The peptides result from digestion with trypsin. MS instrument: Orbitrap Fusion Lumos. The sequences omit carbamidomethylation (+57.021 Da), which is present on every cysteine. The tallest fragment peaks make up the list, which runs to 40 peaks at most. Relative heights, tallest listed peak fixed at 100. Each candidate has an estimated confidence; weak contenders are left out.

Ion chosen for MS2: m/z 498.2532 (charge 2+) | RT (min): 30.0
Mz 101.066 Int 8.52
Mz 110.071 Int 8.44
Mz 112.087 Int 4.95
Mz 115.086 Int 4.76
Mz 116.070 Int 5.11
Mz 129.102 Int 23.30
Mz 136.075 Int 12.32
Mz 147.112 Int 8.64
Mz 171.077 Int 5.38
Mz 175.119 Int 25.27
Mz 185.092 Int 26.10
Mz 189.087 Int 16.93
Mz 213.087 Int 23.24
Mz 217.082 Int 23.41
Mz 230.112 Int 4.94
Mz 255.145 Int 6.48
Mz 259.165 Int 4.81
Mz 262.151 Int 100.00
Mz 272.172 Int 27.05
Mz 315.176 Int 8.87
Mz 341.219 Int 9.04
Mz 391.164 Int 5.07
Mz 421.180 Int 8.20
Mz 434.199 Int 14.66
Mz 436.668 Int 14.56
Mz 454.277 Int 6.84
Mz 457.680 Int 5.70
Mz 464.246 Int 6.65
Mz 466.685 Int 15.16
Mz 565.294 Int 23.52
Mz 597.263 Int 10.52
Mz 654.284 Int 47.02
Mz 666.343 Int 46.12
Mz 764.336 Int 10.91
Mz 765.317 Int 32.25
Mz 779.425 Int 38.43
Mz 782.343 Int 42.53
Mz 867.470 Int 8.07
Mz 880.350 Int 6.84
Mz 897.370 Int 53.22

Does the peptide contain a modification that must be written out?
No, there is none to report.

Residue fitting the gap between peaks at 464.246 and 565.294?
A difference of 101.048 is observed; it matches threonine (T), residue mass 101.048.

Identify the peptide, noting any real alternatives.
SELTTSTTR [very high]

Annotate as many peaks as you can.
{"175.119": "y1", "464.246": "y4", "565.294": "y5", "666.343": "y6", "779.425": "y7", "217.082": "b2", "189.087": "a2", "112.087": "imm(R-NH3)"}